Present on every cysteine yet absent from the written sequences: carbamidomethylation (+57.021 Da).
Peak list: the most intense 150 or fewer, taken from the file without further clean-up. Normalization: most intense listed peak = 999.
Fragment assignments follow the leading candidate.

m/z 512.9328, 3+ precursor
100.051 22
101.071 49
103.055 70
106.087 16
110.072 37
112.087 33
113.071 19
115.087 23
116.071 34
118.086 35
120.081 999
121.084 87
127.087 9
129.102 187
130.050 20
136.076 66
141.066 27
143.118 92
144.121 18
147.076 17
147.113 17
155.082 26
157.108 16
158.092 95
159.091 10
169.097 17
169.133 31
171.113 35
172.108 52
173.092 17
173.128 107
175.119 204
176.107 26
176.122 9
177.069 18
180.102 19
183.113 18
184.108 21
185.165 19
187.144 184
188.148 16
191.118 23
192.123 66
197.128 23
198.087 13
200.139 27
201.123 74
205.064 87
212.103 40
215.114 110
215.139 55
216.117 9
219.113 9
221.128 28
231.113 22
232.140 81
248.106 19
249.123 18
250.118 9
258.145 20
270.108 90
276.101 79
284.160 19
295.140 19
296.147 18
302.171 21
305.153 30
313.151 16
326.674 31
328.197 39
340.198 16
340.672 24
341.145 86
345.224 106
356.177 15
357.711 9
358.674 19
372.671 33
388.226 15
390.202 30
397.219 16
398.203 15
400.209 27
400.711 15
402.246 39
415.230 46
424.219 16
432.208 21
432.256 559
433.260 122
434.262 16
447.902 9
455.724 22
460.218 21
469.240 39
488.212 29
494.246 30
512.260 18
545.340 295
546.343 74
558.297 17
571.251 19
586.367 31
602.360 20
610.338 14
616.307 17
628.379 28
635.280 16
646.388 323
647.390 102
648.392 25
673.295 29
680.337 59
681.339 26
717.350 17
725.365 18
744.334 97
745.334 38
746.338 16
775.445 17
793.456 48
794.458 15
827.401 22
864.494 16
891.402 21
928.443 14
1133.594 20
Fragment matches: 175.119 -> y1 +R | 232.140 -> y2 +G | 345.224 -> y3 +L | 432.256 -> y4 +S | 545.340 -> y5 +I | 646.388 -> y6 +T | 793.456 -> y7 +F | 864.494 -> y8 +A | 1133.594 -> y11 +PGD | 205.064 -> b2 +M[Oxidation]G | 276.101 -> b3 +A | 673.295 -> b7 | 744.334 -> b8 +A | 372.671 -> b8++ | 891.402 -> b9 +F | 157.108 -> y1-H2O | 158.092 -> y1-NH3 | 215.114 -> y2-NH3 | 328.197 -> y3-NH3 | 415.230 -> y4-NH3 | 628.379 -> y6-H2O | 775.445 -> y7-H2O | 388.226 -> y7-H2O++ | 558.297 -> y11-H2O++ | 141.066 -> b2-CH4SO | 212.103 -> b3-CH4SO | 340.198 -> b4-CH4SO | 680.337 -> b8-CH4SO | 827.401 -> b9-CH4SO | 488.212 -> b10-NH3++ | 177.069 -> a2 | 248.106 -> a3 | 127.087 -> int. PG-CO | 143.118 -> int. LG-CO | 155.082 -> int. PG | 171.113 -> int. LG | 173.128 -> int. IS-CO | 183.113 -> int. IS-H2O | 187.144 -> int. TI-CO | 191.118 -> int. AF-CO | 197.128 -> int. TI-H2O | 200.139 -> int. AK | 201.123 -> int. IS | 215.139 -> int. TI | 219.113 -> int. AF | 221.128 -> int. FT-CO | 231.113 -> int. FT-H2O | 249.123 -> int. FT | 258.145 -> int. SLG | 270.108 -> int. PGD | 284.160 -> int. TIS-H2O | 302.171 -> int. TIS | 341.145 -> int. PGDA | 398.203 -> int. KPGD | 112.087 -> Imm-R-NH3 | 120.081 -> Imm-F | 121.084 -> Imm-F isotope | 144.121 -> int. LG-CO isotope | 176.122 -> y1 isotope | 188.148 -> int. TI-CO isotope | 216.117 -> y2-NH3 isotope | 433.260 -> y4 isotope | 434.262 -> y4 2nd isotope | 546.343 -> y5 isotope | 647.390 -> y6 isotope | 648.392 -> y6 2nd isotope | 681.339 -> b8-CH4SO isotope | 745.334 -> b8 isotope | 746.338 -> b8 2nd isotope | 794.458 -> y7 isotope
Top candidate: M[Oxidation]GAKPGDAFTISLGR
Confidence: 99%
Elemental formula: C66H109N19O21S; Precursor error: -0.0 ppm; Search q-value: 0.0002; Residues whose order the peaks leave open: M1-G2, P5-D7

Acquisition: Organism(s): Synechococcus elongatus PCC 7942 = FACHB-805. The study examines how thylakoid membranes and photosynthetic complexes are formed in the cyanobacterium Synechococcus elongatus PCC 7942. Thylakoid biogenesis was modulated by light: cultures were grown 14 days under growth light or high light, then the high-light culture was moved to low light for 5 days. Thylakoid membrane proteomes were compared across these stages by label-free quantification. Recorded for this sample: strain: PCC 7942; material: isolated thylakoid membranes; genotype: wild type; medium: BG11; treatment: growth light (40 µmol photons m-2 s-1); time: 14 days. Peptides were produced with trypsin as the protease. Mass spectrometer: Q Exactive.